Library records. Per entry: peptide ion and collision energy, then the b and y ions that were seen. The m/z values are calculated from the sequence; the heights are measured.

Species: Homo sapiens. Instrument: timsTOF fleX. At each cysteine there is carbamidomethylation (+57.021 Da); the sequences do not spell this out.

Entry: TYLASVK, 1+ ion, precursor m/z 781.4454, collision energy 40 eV
265.12 93 b2
333.21 63 y3
378.20 50 b3
404.25 53 y4
449.24 100 b4
517.33 52 y5
536.27 35 b5
635.34 53 b6

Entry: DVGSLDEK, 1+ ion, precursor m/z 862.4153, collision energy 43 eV
272.12 36 b3
276.16 31 y2
359.16 32 b4
391.18 49 y3
504.27 14 y4
587.27 35 b6
591.30 24 y5
648.32 100 y6
716.31 40 b7
747.39 32 y7

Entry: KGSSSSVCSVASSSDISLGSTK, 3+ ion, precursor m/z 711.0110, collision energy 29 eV
505.30 52 y5
592.33 63 y6
626.32 29 y13++
633.32 69 b7
705.41 56 y7
713.81 58 b15++
749.86 72 y15++
820.44 27 y8
907.47 32 y9
979.45 10 b10
994.51 40 y10
1081.54 100 y11
1152.57 59 y12

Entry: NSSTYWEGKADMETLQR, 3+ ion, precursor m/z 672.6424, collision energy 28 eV
416.26 43 y3
546.28 59 y9++
574.79 53 y10++
639.31 71 y11++
646.35 16 y5
685.79 6 b12++
732.35 44 y12++
777.39 46 y6
813.88 56 y13++
864.41 100 y14++
907.92 74 y15++
951.44 31 y16++
963.46 15 y8

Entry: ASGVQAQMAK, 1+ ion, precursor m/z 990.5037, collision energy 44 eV
443.22 88 b5
477.25 91 y4
548.29 38 y5
676.34 73 y6
832.43 100 y8
844.40 36 b9

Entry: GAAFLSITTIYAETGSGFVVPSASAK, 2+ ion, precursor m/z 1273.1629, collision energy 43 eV
305.18 23 y3
376.22 12 y4
560.30 100 y6
659.37 35 y7
660.37 21 b7
758.44 12 y8
761.42 12 b8
862.47 15 b9
905.51 24 y9
962.53 17 y10
975.55 7 b10
1106.58 24 y12
1138.61 11 b11
1207.63 8 y13
1209.65 22 b12
1336.67 11 y14
1407.71 6 y15
1439.74 8 b14

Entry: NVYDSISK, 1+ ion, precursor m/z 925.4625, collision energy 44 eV
347.23 42 y3
377.18 99 b3
434.26 58 y4
492.21 60 b4
549.29 100 y5
579.24 79 b5
692.32 39 b6
712.35 42 y6
779.36 47 b7

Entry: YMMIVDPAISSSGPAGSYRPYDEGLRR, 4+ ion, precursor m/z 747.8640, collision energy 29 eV
295.11 76 b2
315.69 75 y5++
426.15 52 b3
539.24 58 b4
581.31 68 y9++
638.30 57 b5
753.33 61 b6
850.38 75 b7
934.46 38 y17++
977.97 100 y18++
1034.50 40 b9
1034.51 22 y19++
1070.03 19 y20++
1118.56 57 y21++
1352.62 7 b13

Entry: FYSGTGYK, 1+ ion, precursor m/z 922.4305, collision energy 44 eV
310.18 100 y2
468.25 74 y4
525.27 82 y5
612.30 85 y6
613.26 69 b6
776.33 79 b7

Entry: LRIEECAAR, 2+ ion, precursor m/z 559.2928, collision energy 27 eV
477.22 84 y4
606.27 74 y5
801.39 47 b6
848.39 79 y7
872.43 25 b7
943.47 100 b8

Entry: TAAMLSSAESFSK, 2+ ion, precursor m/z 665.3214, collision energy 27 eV
244.13 78 b3
375.17 80 b4
488.25 38 b5
575.29 78 b6
662.32 95 b7
668.32 100 y6
755.36 65 y7
842.39 68 y8
955.47 81 y9
1086.51 32 y10

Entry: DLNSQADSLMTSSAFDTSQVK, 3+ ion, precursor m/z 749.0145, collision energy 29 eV
343.16 59 b3
374.24 41 y3
430.19 79 b4
461.27 55 y4
558.25 81 b5
562.32 84 y5
585.79 29 y11++
629.29 21 b6
651.31 46 y12++
677.35 100 y6
744.32 32 b7
824.41 56 y7
831.35 15 b8
895.45 73 y8
908.43 52 y17++
944.43 46 b9
951.94 48 y18++
982.48 52 y9
1008.96 46 y19++
1069.52 9 y10
1075.47 17 b10
1170.56 43 y11
1350.58 24 b13
1414.69 40 y13